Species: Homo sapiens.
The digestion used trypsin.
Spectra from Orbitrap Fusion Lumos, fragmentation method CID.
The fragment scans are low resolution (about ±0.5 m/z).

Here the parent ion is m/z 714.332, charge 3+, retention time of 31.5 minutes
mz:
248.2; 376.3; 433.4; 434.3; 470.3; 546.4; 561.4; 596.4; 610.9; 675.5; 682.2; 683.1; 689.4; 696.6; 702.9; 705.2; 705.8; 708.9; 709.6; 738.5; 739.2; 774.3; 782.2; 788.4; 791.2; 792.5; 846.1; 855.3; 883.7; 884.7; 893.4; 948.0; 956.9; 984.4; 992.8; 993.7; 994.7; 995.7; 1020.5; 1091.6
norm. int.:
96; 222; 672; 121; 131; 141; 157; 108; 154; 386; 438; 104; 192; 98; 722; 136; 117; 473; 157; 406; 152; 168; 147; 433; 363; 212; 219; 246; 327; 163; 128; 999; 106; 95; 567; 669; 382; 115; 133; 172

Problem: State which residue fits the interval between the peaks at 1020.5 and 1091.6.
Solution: Here the gap is 71.1, a match for alanine (A) with its residue mass of 71.0.

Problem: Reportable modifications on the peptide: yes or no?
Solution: Yep: a TMT 6/10/11-plex tag on the N-terminus and a TMT 6/10/11-plex tag on K17.

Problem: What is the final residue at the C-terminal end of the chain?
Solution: It is lysine (K).

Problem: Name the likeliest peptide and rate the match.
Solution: [TMT6plex]-ESDGASDEAEESGSQGK[TMT6plex] - secure

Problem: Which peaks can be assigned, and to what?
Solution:
433.4 → y2
738.5 → b13-H2O^2+
675.5 → b11^2+
791.2 → y14^2+ or b14^2+
883.7 → b16^2+
855.3 → b15^2+
376.3 → y1
846.1 → b15-H2O^2+
792.5 → y6
689.4 → b5
1091.6 → b9
610.9 → b10^2+
546.4 → b9^2+
1020.5 → b8
434.3 → y2 isotope

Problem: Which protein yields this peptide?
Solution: Protein phosphatase 1B (PPM1B, O75688), residues 375 to 391.